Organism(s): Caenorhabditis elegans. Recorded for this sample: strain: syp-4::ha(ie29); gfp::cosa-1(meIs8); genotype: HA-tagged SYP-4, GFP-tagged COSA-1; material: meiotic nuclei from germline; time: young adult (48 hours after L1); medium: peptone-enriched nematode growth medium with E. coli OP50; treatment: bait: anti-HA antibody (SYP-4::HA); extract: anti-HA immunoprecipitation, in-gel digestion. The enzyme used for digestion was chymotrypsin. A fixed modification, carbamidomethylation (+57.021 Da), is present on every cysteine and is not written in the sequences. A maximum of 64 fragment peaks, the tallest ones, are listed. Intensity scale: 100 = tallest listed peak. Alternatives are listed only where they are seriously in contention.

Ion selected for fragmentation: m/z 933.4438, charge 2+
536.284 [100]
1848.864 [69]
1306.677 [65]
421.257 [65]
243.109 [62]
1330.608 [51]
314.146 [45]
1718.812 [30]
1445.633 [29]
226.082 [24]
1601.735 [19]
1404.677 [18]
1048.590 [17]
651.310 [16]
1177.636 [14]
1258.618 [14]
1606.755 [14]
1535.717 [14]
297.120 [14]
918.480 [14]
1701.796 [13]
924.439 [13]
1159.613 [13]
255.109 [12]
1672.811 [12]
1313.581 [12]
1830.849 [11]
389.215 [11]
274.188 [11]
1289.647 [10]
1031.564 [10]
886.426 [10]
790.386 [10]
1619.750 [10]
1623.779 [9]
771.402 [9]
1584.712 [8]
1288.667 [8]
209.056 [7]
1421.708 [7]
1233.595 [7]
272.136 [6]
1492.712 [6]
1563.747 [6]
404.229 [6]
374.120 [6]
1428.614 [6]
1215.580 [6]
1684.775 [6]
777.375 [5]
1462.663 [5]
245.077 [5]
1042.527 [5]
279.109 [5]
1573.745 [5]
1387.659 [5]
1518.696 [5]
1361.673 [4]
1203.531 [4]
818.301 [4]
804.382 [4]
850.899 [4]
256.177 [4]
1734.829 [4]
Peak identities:
m/z 226.082: b(2)-NH3
m/z 243.109: b(2)
m/z 245.077: int. DE
m/z 256.177: int. RV
m/z 272.136: int. RD
m/z 297.120: b(3)-NH3
m/z 314.146: b(3)
m/z 374.120: int. DEE
m/z 404.229: y(3)-NH3
m/z 421.257: y(3)
m/z 536.284: y(4)
m/z 651.310: y(5)
m/z 790.386: y(6)-NH3
m/z 818.301: b(7)
m/z 850.899: b(14)++
m/z 918.480: y(7)-NH3
m/z 924.439: precursor-H2O++
m/z 1031.564: y(8)-NH3
m/z 1048.590: y(8)
m/z 1177.636: y(9)
m/z 1215.580: b(10)
m/z 1288.667: y(10)-H2O
m/z 1289.647: y(10)-NH3
m/z 1306.677: y(10)
m/z 1313.581: b(11)-NH3
m/z 1330.608: b(11)
m/z 1404.677: y(11)-NH3
m/z 1421.708: y(11)
m/z 1428.614: b(12)-NH3
m/z 1445.633: b(12)
m/z 1535.717: y(12)-NH3
m/z 1573.745: a(13)
m/z 1584.712: b(13)-NH3
m/z 1601.735: b(13)
m/z 1606.755: y(13)-NH3
m/z 1623.779: y(13)
Proposed peptides:
#1 NQAMDEEIKRDDRVF	0.99
Modifications: none | Theoretical neutral mass: 1864.8738 Da | Mass error: -0.4 ppm | From protein: Pyruvate dehydrogenase E1 component subunit beta, mitochondrial (pdhb-1, O44451) | Species: Caenorhabditis elegans | Neutral mass: 1864.873 Da